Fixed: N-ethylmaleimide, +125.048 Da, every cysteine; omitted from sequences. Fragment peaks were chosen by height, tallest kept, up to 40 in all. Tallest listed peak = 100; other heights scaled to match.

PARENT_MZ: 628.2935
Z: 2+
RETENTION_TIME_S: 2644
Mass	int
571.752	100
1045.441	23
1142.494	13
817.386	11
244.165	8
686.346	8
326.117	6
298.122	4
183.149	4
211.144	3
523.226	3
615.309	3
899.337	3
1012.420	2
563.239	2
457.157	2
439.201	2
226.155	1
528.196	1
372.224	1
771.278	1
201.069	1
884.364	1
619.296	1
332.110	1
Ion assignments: 183.149 = a2; 211.144 = b2; 226.155 = y2-H2O; 244.165 = y2; 298.122 = PC-CO internal; 326.117 = PC internal; 372.224 = y3; 439.201 = b3; 457.157 = PCM internal; 523.226 = y8++; 528.196 = PCMA internal; 563.239 = y9-NH3++; 571.752 = y9++; 615.309 = y5; 686.346 = y6; 771.278 = PCMANE internal; 817.386 = y7; 884.364 = b7; 1012.420 = b8; 1045.441 = y8; 1142.494 = y9
Peptide call: IPCMANEQPK [99%]
Molecular formula: C53H86N14O17S2
Theoretical neutral mass: 1254.5737 Da
Precursor mass error: -1.0 ppm
Cleavages seen: 7 of 9
Measured neutral mass: 1254.572 Da
Stretches of unproven order: N6-E7, P9-K10

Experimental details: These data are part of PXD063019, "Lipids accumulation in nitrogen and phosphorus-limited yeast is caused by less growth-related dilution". Species in the dataset: Yarrowia lipolytica and Rhodotorula toruloides. Sample conditions: strain: IFO0880; material: cells; method: label-free data-dependent acquisition, Orbitrap Fusion Lumos. Proteolysis was carried out with trypsin. Fragmented by HCD.